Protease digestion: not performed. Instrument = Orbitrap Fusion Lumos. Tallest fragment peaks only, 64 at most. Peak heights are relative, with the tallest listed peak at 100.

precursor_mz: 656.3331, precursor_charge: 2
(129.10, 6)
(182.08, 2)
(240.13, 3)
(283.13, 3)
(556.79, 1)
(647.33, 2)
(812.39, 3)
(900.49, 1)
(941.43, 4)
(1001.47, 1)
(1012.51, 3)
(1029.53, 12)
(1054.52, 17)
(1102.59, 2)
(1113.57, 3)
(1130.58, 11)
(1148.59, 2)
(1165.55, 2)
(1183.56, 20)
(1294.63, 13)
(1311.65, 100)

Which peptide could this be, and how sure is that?
KEIERPFETY 0.99

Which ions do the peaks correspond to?
182.08 = y1 | 240.13 = b2-18 | 283.13 = y2 | 556.79 = b9-18^2+ | 647.33 = precursor-18^2+ | 812.39 = y6 | 900.49 = b7 | 941.43 = y7 | 1012.51 = b8-17 | 1029.53 = b8 | 1054.52 = y8 | 1102.59 = a9 | 1130.58 = b9 | 1165.55 = y9-18 | 1183.56 = y9 | 1311.65 = precursor

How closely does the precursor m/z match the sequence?
A theoretical m/z of 656.3326 puts the error at +0.7 ppm.

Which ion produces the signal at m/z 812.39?
The annotation at m/z 812.39 is y6, which stands for the last 6 residues (RPFETY), charge 1+.